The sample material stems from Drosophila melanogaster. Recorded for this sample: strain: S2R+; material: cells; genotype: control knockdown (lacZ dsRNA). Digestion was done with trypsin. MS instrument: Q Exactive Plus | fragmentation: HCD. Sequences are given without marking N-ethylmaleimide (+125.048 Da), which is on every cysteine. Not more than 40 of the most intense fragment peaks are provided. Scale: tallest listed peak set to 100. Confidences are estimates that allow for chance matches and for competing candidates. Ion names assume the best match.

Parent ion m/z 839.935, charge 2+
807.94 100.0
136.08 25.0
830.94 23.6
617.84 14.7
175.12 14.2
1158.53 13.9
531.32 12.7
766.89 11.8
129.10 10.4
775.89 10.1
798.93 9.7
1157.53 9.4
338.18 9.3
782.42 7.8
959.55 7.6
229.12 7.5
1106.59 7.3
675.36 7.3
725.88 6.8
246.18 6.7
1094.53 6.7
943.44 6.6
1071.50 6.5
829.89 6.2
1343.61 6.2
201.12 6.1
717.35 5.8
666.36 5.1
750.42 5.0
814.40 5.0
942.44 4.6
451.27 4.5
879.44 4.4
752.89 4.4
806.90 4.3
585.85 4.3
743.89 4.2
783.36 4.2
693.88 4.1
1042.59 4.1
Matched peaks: y2 +VK at 246.18; y4 +RE at 531.32; y8 at 959.55; y9 +M[+15.9949] at 1106.59; y10^2 +K at 617.84; y11^2 +D at 675.36; y12^2 +T at 725.88; y13^2 +I at 782.42; b2 +DI at 229.12; b12^2 at 717.35; b13^2 +V at 766.89; y1-18 at 129.10; y9-64 at 1042.59; y10-64^2 at 585.85; y11-18^2 at 666.36; y12-64^2 at 693.88; y13-64^2 at 750.42; a2 at 201.12; prec-64^2 at 807.94; prec-18^2 at 830.94
First choice: DITDKM[+15.9949]SLLDREVK (prob. 0.99)
Modifications: oxidation on M6 | Molecular formula: C70H123N19O26S | Calculated mass: 1677.8607 Da | Matched intensity: 62% | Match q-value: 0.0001 | Measured neutral mass: 1677.855 Da | Stretches of unproven order: S7-D10, R11-E12